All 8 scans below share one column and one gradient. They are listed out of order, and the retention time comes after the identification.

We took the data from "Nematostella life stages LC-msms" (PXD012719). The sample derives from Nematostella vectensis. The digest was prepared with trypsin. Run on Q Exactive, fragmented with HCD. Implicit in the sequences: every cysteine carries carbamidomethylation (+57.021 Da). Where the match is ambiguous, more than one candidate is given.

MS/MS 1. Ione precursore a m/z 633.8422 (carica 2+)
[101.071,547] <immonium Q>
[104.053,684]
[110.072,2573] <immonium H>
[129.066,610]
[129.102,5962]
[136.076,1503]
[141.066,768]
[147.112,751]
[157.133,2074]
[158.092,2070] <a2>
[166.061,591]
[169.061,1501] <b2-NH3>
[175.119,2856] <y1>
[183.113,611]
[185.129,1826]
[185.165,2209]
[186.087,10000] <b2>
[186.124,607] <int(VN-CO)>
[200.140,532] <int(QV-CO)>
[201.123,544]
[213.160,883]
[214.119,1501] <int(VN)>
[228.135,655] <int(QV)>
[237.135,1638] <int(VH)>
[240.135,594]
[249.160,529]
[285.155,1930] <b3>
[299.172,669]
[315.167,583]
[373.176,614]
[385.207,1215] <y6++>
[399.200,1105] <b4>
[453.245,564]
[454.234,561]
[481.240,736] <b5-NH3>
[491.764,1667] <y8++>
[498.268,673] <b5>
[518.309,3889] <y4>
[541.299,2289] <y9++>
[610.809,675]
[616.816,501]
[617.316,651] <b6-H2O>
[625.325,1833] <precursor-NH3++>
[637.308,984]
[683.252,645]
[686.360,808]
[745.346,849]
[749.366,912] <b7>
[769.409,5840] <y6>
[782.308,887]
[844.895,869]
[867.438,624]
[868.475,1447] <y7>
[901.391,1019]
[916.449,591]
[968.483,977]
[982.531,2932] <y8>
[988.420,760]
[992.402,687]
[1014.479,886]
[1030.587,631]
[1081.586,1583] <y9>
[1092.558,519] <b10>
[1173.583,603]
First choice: GQVNVHNPFVR, 99%
Eluted at 58.7 min

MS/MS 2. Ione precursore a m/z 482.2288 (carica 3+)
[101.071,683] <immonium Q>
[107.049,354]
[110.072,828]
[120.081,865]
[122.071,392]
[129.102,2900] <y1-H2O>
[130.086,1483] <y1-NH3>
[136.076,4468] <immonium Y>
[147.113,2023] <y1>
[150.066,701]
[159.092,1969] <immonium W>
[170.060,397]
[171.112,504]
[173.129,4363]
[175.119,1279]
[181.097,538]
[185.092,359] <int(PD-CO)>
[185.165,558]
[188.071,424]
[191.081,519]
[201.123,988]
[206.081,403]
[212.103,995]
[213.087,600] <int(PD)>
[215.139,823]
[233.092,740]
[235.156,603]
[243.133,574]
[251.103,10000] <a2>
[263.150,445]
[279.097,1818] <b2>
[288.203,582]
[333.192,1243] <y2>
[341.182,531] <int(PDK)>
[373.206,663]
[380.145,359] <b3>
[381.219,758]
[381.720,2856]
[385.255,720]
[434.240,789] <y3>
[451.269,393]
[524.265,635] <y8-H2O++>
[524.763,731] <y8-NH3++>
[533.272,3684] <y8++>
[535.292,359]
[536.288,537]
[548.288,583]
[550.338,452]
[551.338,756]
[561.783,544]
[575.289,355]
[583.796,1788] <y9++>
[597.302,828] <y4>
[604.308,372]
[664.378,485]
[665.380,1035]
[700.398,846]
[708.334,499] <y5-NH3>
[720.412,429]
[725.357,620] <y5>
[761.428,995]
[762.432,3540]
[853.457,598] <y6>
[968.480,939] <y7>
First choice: DYTPDKQYTWK, 99%
Eluted at 60.2 min

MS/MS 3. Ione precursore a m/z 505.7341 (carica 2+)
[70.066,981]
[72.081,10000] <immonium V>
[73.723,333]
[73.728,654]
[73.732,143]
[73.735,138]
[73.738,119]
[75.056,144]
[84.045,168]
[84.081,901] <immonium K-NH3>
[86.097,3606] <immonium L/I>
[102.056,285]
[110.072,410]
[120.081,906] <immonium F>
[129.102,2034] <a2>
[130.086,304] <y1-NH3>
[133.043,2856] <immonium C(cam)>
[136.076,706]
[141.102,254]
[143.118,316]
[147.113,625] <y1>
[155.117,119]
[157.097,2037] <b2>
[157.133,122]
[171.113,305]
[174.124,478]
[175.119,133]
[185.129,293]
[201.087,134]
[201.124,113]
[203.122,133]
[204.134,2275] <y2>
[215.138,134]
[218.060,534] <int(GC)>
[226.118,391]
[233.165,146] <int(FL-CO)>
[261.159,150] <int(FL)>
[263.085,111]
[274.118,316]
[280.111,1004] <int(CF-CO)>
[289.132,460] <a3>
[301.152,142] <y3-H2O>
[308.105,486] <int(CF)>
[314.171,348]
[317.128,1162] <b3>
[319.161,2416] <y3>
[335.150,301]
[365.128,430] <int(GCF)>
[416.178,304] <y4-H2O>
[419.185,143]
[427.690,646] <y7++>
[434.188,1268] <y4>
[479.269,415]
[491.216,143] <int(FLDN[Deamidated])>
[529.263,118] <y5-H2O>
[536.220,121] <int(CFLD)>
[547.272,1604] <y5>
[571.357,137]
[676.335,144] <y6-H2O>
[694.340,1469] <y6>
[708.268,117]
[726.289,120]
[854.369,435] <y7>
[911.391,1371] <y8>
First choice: VGCFLDN[Deamidated]GK, 99%
Eluted at 60.8 min

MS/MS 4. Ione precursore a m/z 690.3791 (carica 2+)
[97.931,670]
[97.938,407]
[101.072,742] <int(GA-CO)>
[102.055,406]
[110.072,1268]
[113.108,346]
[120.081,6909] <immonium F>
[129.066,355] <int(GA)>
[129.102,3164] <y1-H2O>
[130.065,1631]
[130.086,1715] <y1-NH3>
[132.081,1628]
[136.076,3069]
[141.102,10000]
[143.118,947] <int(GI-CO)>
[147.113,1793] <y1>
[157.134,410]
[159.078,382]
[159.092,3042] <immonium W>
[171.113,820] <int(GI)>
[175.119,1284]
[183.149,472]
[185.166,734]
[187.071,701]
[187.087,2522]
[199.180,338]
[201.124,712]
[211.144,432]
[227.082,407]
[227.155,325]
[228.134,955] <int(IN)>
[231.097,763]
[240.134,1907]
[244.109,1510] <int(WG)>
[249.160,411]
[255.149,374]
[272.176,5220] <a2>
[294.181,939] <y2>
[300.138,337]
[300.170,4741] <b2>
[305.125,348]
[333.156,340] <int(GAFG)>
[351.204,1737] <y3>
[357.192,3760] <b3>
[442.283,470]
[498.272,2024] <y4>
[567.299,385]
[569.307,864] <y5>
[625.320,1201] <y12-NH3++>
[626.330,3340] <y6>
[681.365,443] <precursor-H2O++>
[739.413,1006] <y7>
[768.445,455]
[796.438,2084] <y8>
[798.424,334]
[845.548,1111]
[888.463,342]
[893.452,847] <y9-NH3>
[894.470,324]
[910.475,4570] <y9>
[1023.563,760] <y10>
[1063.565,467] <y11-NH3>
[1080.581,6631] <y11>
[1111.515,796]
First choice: LWGINGLGAFGFK, 99%
Eluted at 131.4 min

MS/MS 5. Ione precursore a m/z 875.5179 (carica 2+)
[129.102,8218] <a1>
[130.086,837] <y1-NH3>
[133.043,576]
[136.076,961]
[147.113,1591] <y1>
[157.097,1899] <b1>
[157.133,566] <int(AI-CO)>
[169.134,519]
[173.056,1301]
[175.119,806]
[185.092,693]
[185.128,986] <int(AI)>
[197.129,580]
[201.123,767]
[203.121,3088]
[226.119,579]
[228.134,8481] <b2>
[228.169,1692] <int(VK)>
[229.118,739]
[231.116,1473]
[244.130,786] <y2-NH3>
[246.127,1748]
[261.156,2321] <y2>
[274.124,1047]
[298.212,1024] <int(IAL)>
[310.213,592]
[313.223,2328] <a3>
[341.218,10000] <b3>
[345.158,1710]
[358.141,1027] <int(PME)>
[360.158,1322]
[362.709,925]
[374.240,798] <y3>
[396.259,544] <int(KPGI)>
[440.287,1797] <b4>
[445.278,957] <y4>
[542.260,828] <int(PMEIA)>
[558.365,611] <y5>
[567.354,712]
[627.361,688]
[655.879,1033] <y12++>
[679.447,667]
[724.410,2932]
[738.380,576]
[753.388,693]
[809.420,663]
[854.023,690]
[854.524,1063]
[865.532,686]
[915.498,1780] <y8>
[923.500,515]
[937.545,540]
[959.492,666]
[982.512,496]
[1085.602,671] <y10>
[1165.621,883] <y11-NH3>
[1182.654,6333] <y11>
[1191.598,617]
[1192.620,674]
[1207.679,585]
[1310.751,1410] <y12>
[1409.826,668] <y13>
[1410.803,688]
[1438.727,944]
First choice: [Carbamyl]-IAIVKPGIPMEIALNK, 90%
Eluted at 119.7 min

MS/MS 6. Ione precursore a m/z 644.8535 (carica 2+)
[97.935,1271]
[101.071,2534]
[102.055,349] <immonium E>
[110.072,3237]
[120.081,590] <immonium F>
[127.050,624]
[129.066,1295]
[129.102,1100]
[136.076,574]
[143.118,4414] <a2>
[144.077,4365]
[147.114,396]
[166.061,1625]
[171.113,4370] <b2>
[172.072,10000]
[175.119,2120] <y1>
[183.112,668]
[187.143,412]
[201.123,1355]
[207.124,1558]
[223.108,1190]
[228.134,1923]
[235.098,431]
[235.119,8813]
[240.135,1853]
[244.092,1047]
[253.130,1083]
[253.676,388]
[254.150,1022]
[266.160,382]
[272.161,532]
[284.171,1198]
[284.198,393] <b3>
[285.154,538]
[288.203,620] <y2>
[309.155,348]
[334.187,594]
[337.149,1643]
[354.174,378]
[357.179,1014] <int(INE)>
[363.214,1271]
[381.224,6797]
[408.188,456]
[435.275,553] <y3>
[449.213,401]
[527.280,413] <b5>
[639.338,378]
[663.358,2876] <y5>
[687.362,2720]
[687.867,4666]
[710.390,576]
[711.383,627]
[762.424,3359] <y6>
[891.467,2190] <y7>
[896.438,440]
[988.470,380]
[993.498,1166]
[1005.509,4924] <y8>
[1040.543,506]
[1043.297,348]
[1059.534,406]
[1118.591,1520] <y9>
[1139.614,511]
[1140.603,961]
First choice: AVINEVNNFLR, 99%
Eluted at 93.7 min

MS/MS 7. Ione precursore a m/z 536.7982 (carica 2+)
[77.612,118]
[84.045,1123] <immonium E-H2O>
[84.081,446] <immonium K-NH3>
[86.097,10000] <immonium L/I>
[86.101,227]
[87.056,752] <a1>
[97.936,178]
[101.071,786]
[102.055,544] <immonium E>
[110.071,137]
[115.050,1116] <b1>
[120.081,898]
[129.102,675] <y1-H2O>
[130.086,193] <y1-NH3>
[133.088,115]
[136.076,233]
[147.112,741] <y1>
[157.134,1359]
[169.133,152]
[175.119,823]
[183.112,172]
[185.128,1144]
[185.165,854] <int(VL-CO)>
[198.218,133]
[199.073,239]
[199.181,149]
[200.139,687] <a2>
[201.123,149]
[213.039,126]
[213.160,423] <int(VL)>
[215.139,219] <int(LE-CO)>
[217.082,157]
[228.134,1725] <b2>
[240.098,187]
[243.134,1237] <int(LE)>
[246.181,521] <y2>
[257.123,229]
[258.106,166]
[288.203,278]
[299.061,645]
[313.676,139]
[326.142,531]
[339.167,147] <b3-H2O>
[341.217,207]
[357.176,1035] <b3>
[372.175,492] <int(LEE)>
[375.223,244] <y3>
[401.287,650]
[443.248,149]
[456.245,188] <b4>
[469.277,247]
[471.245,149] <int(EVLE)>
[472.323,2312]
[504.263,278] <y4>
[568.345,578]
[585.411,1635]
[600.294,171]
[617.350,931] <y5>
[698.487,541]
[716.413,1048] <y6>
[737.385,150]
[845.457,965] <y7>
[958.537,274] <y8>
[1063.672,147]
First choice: [Carbamyl]-ALEVLEEVK, 85%
Eluted at 129.5 min

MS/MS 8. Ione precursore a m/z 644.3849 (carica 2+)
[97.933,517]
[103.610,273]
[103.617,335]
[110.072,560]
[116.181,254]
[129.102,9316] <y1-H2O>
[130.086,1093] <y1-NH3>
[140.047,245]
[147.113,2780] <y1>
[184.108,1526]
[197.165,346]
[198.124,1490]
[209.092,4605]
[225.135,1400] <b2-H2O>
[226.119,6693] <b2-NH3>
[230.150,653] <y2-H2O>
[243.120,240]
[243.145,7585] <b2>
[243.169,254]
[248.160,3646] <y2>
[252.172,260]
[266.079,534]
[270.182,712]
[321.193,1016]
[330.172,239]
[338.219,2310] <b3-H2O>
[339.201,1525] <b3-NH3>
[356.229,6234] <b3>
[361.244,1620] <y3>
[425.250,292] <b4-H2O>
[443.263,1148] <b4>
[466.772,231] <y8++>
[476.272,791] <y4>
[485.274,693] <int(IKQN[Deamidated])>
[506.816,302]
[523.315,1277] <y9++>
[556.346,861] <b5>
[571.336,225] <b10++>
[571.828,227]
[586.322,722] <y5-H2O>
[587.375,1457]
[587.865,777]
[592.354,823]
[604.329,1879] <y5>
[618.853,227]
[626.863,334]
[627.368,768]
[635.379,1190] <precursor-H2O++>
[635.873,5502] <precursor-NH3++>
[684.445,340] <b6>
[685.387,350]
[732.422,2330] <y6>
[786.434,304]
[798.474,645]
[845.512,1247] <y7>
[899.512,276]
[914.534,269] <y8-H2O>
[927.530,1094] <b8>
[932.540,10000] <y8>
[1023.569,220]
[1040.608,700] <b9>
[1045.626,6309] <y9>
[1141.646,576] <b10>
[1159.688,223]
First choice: NKISIKQN[Deamidated]ITK, 95%
Eluted at 47.1 min